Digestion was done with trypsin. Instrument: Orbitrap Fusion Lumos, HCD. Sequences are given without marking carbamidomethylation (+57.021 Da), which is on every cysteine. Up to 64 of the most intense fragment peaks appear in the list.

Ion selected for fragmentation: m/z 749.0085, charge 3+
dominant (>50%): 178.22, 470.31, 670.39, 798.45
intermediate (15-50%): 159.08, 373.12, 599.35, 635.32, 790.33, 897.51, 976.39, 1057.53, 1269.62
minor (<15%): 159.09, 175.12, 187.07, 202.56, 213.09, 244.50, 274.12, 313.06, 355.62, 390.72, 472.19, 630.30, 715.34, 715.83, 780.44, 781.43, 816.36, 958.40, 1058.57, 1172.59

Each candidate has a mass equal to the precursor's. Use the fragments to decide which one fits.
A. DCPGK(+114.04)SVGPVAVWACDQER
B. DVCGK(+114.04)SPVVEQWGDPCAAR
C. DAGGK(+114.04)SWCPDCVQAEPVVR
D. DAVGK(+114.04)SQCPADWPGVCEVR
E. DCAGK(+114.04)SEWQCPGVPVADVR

C, namely DAGGK(+114.04)SWCPDCVQAEPVVR. The number of matched b and y ions is 2 for A, 1 for B, 13 for C, 2 for D and 1 for E.

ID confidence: 99%
Peak labels: a2+ 159.08, immonium W 159.09, y1+ 175.12, b2+ 187.07, internal-PD 213.09, internal-SW 274.12, internal-CPD 373.12, y7-H2O++ 390.72, y4+ 470.31, y5+ 599.35, y11++ 635.32, y6+ 670.39, y12++ 715.34, y7-H2O+ 780.44, y7-NH3+ 781.43, y7+ 798.45, b7+ 816.36, y8+ 897.51, b8-H2O+ 958.40, b8+ 976.39, y9+ 1057.53, y11+ 1269.62